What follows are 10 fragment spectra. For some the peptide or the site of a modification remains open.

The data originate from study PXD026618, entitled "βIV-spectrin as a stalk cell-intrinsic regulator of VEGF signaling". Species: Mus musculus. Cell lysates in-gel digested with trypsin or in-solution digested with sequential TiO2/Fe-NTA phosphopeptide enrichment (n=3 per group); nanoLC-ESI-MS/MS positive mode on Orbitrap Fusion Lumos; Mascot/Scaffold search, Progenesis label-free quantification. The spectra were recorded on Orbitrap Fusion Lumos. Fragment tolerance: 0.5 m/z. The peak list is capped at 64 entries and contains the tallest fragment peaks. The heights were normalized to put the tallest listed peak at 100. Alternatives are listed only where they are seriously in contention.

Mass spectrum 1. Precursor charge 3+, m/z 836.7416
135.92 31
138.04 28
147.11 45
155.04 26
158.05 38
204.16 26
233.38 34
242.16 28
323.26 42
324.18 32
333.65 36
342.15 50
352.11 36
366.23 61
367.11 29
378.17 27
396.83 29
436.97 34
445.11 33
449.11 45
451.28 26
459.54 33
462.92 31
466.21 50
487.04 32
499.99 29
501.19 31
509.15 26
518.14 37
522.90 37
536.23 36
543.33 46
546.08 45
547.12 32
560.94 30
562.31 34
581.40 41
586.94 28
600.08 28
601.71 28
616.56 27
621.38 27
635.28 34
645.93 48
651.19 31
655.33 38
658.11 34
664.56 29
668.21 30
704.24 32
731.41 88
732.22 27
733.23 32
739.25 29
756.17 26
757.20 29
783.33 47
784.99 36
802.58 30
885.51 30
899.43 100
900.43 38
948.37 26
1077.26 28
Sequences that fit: unidentified
Neutral mass: 2507.203 Da

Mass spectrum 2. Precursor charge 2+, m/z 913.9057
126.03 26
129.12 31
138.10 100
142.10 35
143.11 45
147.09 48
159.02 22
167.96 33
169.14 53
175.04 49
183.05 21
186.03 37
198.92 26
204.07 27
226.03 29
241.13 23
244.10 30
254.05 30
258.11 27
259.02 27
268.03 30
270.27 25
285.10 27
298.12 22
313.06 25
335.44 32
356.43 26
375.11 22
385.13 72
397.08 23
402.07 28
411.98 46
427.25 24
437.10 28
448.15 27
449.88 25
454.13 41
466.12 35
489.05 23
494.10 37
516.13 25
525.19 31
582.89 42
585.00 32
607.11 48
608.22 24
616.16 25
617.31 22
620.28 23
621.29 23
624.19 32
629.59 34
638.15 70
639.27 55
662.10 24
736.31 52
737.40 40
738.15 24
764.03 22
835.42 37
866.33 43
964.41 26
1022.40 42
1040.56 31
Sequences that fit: {"SMGTGDSAGVEVPS[Phospho]SPLR": "possible", "SMGTGDSAGVEVPSS[Phospho]PLR": "possible"}
Positional isomers that this scan does not fully resolve.
Neutral mass: 1825.797 Da
Fragment ions, taking the likeliest candidate:
175.04  y1
385.13  y3
639.27  y5
736.31  y6
835.42  y7
964.41  y8
270.27  y2-H2O
621.29  y5-H2O
258.11  b3-H2O

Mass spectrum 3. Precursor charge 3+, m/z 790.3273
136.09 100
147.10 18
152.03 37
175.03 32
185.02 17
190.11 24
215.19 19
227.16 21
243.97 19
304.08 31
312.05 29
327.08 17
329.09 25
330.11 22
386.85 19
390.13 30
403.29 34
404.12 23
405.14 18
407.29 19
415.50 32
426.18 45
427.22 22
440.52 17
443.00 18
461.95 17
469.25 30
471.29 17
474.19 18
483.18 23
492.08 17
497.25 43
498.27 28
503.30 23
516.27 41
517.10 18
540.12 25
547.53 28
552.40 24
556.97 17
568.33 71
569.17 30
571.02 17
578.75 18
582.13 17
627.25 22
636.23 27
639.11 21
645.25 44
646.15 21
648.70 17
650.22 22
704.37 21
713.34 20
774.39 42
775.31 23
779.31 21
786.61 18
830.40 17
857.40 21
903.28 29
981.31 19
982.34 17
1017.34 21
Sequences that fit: {"RGLVAAYS[Phospho]GDS[Phospho]DNEEELVER": "probable", "RGLVAAY[Phospho]S[Phospho]GDSDNEEELVER": "unlikely"}
Positional isomers that this scan does not fully resolve.
Neutral mass: 2367.960 Da
Fragment ions, taking the likeliest candidate:
175.03  y1
304.08  y2
403.29  y3
516.27  y4
645.25  y5
774.39  y6
903.28  y7
1017.34  y8
650.22  y10²⁺
327.08  b3
426.18  b4
497.25  b5
568.33  b6
627.25  y5-H2O
713.34  b7-H2O
857.40  b9-H3PO4
469.25  a5 or b9-H2O²⁺
136.09  Imm-Y
517.10  y4+i
569.17  b6+i
646.15  y5+i
775.31  y6+i

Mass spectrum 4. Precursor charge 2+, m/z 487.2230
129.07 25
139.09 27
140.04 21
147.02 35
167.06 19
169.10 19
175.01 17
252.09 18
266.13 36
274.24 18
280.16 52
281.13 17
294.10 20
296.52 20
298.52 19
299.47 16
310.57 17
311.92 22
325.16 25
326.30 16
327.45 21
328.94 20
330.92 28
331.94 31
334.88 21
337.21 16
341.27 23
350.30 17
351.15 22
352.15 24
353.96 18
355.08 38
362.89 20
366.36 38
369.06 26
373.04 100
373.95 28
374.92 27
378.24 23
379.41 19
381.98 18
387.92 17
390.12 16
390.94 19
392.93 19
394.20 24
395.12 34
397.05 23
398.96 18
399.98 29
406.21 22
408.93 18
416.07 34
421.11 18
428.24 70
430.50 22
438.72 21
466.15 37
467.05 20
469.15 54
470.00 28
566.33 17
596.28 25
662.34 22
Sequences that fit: {"SGS[Phospho]PVATFK": "likely", "S[Phospho]GSPVATFK": "unlikely"}
Positional isomers that this scan does not fully resolve.
Neutral mass: 972.431 Da
Fragment ions, taking the likeliest candidate:
147.02  y1
294.10  y2
395.12  y3
466.15  y4
662.34  y6
331.94  y6²⁺
311.92  b3
408.93  b4
129.07  y1-H2O
366.36  y7-H3PO4²⁺
390.94  b4-H2O

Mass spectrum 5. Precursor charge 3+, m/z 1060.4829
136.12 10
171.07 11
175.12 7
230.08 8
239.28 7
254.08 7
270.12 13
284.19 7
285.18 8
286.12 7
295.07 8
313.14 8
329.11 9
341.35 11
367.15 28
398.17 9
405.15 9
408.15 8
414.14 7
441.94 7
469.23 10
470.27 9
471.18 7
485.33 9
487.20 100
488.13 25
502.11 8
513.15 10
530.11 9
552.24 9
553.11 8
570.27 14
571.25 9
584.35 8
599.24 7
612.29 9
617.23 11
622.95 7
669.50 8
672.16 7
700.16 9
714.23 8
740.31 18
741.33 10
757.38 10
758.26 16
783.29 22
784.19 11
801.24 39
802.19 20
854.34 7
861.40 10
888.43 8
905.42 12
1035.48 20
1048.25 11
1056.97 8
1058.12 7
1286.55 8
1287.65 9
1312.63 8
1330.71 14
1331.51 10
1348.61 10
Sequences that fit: none found
Neutral mass: 3178.427 Da

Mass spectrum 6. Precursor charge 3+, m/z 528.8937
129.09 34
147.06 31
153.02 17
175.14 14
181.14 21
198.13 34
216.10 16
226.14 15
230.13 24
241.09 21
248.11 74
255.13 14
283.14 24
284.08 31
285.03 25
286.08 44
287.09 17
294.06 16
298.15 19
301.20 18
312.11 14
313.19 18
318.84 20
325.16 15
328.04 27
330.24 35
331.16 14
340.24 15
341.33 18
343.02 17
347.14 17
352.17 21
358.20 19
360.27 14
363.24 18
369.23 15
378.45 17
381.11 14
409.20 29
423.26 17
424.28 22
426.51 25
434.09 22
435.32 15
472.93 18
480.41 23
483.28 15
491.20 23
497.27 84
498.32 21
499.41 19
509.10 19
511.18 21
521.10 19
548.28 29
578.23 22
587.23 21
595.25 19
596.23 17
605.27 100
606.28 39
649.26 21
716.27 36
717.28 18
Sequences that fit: {"ASSHSS[Phospho]QSQGGGSVTK": "unlikely", "ASSHS[Phospho]SQSQGGGSVTK": "unlikely", "ASS[Phospho]HSSQSQGGGSVTK": "unlikely", "ASSHSSQS[Phospho]QGGGSVTK": "unlikely"}
Positional isomers that this scan does not fully resolve.
Neutral mass: 1583.659 Da
Fragment ions, taking the likeliest candidate:
147.06  y1
248.11  y2
347.14  y3
491.20  y5
548.28  y6
605.27  y7
426.51  b8²⁺
129.09  y1-H2O
230.13  y2-H2O
587.23  y7-H2O
606.28  y7+i

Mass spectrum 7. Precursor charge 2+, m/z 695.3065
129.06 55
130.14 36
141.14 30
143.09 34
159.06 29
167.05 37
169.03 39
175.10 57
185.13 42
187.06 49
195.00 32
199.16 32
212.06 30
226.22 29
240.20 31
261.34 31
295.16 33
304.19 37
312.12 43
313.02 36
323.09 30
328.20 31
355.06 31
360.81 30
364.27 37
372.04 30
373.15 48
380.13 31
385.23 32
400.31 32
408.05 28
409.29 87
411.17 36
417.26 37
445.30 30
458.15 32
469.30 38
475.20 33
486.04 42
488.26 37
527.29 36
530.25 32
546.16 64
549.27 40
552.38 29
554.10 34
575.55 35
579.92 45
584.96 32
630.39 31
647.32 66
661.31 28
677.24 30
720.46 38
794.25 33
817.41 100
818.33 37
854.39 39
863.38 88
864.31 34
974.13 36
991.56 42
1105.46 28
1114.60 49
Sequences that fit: {"VSNQS[Phospho]FTEIER": "probable", "VS[Phospho]NQSFTEIER": "unlikely"}
Positional isomers that this scan does not fully resolve.
Neutral mass: 1388.598 Da
Fragment ions, taking the likeliest candidate:
175.10  y1
304.19  y2
417.26  y3
546.16  y4
647.32  y5
794.25  y6
187.06  b2
863.38  y7-H3PO4
991.56  y8-H3PO4
1105.46  y9-H3PO4
411.17  b4-H2O
159.06  a2
864.31  y7-H3PO4+i

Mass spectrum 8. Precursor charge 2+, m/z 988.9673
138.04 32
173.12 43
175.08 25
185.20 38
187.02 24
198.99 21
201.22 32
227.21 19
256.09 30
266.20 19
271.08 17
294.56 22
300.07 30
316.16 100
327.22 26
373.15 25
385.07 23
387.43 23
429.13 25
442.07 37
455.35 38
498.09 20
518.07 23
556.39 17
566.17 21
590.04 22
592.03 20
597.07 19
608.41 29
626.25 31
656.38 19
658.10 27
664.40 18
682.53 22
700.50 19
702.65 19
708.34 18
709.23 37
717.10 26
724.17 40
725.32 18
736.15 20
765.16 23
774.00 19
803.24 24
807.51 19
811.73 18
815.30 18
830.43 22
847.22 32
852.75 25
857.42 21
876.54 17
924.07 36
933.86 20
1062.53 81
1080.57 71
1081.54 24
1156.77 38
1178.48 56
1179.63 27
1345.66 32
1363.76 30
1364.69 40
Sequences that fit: {"SLDAEPSVPSAAKPSS[Phospho]PEK": "probable", "SLDAEPSVPSAAKPS[Phospho]SPEK": "unlikely"}
Positional isomers that this scan does not fully resolve.
Neutral mass: 1975.920 Da
Fragment ions, taking the likeliest candidate:
373.15  y3
724.17  y6
1178.48  y11
590.04  y11²⁺
1364.69  y13
201.22  b2
316.16  b3
387.43  b4
700.50  b7
442.07  y4-H3PO4
626.25  y6-H3PO4
1080.57  y11-H3PO4
1363.76  y14-H3PO4
173.12  a2
498.09  b5-H2O or y9²⁺
725.32  y6+i

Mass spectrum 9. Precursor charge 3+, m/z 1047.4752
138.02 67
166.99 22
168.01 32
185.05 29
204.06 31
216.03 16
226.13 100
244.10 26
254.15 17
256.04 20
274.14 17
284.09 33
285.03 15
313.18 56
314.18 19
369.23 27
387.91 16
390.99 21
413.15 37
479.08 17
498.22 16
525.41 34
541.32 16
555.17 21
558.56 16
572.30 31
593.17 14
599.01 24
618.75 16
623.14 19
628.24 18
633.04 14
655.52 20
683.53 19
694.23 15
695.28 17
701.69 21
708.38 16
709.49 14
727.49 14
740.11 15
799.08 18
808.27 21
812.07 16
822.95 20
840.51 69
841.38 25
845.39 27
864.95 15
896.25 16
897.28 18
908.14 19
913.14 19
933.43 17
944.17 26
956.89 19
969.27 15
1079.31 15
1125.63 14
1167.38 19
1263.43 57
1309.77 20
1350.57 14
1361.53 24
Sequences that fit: {"KPSLVSDLPWEGASPQSPSFSGSEDSGS[Phospho]PK": "possible", "KPSLVSDLPWEGASPQSPSFSGSEDS[Phospho]GSPK": "unlikely"}
Positional isomers that this scan does not fully resolve.
Neutral mass: 3139.404 Da
Fragment ions, taking the likeliest candidate:
244.10  y2
555.17  y5
1361.53  y13
226.13  b2
525.41  b5
727.49  b7
840.51  b8
655.52  b12²⁺
572.30  y6-H3PO4
845.39  y9-H3PO4
1263.43  y13-H3PO4
1350.57  y14-H3PO4
313.18  b3 or y3-H3PO4
841.38  b8+i

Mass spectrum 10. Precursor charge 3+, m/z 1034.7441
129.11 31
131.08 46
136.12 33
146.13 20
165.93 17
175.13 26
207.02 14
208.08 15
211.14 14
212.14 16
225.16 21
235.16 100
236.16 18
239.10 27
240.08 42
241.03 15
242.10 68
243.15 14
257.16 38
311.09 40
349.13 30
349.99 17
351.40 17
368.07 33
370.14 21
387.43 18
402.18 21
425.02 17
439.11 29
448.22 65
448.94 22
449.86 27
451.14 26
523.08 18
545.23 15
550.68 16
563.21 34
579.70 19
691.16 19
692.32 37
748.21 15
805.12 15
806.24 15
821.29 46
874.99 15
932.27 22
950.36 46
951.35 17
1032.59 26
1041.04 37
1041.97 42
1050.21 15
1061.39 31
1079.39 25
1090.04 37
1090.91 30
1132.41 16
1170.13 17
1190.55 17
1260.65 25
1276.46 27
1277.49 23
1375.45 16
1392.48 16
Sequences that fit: {"IQQQAGTVPHS[Phospho]QEEDS[Phospho]QEEEEDVSSR": "possible", "IQQQAGT[Phospho]VPHSQEEDS[Phospho]QEEEEDVSSR": "unlikely", "IQQQAGT[Phospho]VPHS[Phospho]QEEDSQEEEEDVSSR": "unlikely"}
Positional isomers that this scan does not fully resolve.
Neutral mass: 3101.210 Da
Fragment ions, taking the likeliest candidate:
175.13  y1
349.13  y3
448.22  y4
563.21  y5
692.32  y6
821.29  y7
950.36  y8
1079.39  y9
242.10  b2
370.14  b3
545.23  y5-H2O
932.27  y8-H2O
1061.39  y9-H2O
1276.46  y11-H3PO4
1132.41  b19-H2O²⁺
1090.04  y18-H3PO4²⁺ or y17²⁺
951.35  y8+i
1277.49  y11-H3PO4+i